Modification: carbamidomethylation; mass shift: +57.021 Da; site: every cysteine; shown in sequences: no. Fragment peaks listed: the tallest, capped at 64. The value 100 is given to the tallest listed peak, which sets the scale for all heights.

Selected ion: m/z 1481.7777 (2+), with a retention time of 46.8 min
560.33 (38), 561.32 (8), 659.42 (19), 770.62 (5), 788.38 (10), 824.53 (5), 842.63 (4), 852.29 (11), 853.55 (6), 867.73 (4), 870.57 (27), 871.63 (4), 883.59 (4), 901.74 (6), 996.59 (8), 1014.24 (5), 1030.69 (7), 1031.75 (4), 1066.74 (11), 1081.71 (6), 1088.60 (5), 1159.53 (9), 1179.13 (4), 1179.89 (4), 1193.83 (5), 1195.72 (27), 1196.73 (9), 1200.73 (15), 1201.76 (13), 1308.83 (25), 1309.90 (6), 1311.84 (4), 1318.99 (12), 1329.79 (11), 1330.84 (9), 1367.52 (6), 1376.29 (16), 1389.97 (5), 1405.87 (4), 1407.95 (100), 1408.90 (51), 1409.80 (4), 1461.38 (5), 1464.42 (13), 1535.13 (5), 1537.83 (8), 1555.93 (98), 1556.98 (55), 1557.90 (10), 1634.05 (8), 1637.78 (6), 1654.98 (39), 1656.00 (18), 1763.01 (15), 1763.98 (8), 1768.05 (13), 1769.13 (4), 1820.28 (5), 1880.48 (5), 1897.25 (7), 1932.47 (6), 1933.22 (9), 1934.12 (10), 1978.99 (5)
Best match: VLNVGYSHPVEIVPEEGIEIEVPSQTK
Conf.: confident
Modified residues: none
Molecular formula: C133H212N32O44
Precursor error: +2.5 ppm
Share of listed intensity explained: 82%
Backbone bonds with an ion: 14 of 26
Protein match: Large ribosomal subunit protein uL6 (rplF, P46898)
Protein positions: 105-131
Taxon: Bacillus subtilis
Order taken from the database: V1-N3, V4-Y6, S7-H8, P9-V10, P14-E15, G17-I18, P23-K27
Marked peaks:
y5 560.33
y5 isotope 561.32
y6 659.42
y7 788.38
a8 842.63
b8-NH3 853.55
b8 870.57
b8 isotope 871.63
y8-H2O 883.59
y8 901.74
y9 1030.69
y9 isotope 1031.75
b10 1066.74
y21^2+ 1159.53
b11 1195.72
b11 isotope 1196.73
y11 1200.73
y11 isotope 1201.76
b12 1308.83
b12 isotope 1309.90
y12-H2O 1311.84
y24^2+ 1318.99
y12 1329.79
y12 isotope 1330.84
b13-H2O 1389.97
b13 1407.95
b13 isotope 1408.90
y14-H2O 1537.83
y14 1555.93
y14 isotope 1556.98
b15 1634.05
y15 1654.98
y15 isotope 1656.00
b16 1763.01
b16 isotope 1763.98
y16 1768.05
y16 isotope 1769.13
b18 1933.22
b18 isotope 1934.12

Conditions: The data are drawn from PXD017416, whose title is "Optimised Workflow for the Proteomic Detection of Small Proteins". Sample source (organism): Bacillus subtilis subsp. subtilis str. 168. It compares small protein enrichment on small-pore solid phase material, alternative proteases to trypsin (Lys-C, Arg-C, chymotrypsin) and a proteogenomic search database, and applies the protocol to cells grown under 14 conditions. The sample: strain: 168 trp+; material: cells (intracellular proteins); extract: Lys-C digest; method: LTQ Orbitrap Elite, CID. The peptides result from digestion with trypsin. Fragmentation type: CID. Expect fragment mass errors of up to 0.5 m/z.